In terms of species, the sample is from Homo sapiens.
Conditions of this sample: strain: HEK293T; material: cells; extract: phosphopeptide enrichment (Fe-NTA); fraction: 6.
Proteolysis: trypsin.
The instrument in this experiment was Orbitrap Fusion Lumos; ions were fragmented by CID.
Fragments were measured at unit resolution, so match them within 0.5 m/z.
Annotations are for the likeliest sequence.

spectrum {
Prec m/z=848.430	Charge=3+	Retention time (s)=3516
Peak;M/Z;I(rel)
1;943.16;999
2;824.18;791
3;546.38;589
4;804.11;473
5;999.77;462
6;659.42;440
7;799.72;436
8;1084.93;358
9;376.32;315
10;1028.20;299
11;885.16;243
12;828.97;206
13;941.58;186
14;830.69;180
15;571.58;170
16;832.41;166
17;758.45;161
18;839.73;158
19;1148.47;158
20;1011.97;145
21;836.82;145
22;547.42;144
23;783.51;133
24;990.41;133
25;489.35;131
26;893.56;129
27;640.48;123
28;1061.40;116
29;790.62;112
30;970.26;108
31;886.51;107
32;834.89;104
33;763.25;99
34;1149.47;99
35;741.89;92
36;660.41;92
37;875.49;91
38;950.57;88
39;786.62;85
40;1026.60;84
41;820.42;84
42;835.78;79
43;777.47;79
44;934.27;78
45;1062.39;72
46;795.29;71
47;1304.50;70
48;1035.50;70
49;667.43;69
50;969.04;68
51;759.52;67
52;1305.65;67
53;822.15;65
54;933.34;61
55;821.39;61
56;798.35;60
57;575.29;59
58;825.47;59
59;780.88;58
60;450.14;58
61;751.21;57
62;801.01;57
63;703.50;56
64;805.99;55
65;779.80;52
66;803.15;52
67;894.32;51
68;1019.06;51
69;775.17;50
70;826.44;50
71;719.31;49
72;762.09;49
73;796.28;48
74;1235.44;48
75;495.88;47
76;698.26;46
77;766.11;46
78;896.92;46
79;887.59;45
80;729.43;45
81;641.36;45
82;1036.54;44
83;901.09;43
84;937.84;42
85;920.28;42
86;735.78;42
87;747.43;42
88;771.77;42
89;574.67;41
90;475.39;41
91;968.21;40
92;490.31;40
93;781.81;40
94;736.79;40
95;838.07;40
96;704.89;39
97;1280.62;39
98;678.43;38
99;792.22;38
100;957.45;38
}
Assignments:
376.32  y1
489.35  y2
546.38  y3
659.42  y4
758.45  y5
886.51  y6
571.58  y9^2
741.89  y12^2
777.47  y13^2
834.89  y14^2
747.43  b4
875.49  b5
990.41  b6
1061.40  b7
1148.47  b8
1235.44  b9
893.56  b14^2
943.16  b15^2
999.77  b16^2
1084.93  b18^2
1026.60  y8-H2O
1304.50  b10-H3PO4
820.42  b13-H2O^2
950.57  b16-H3PO4^2
1035.50  b18-H3PO4^2
1028.20  b17^2 or y17-H2O^2
490.31  y2 13C
547.42  y3 13C
660.41  y4 13C
759.52  y5 13C
887.59  y6 13C
1062.39  b7 13C
1149.47  b8 13C
1305.65  b10-H3PO4 13C
Plausible peptides:
- [TMT6plex]-QLM[Oxidation]EQDASSS[Phospho]PSAQVIGLK[TMT6plex] - 70%
- [TMT6plex]-QLM[Oxidation]EQDASSSPS[Phospho]AQVIGLK[TMT6plex] - 25%
- [TMT6plex]-QLM[Oxidation]EQDASS[Phospho]SPSAQVIGLK[TMT6plex] - 5%
The peaks do not settle the modification site.
Protein: Oxysterol-binding protein-related protein 3 (OSBPL3, Q9H4L5); Precursor neutral mass: 2542.268 Da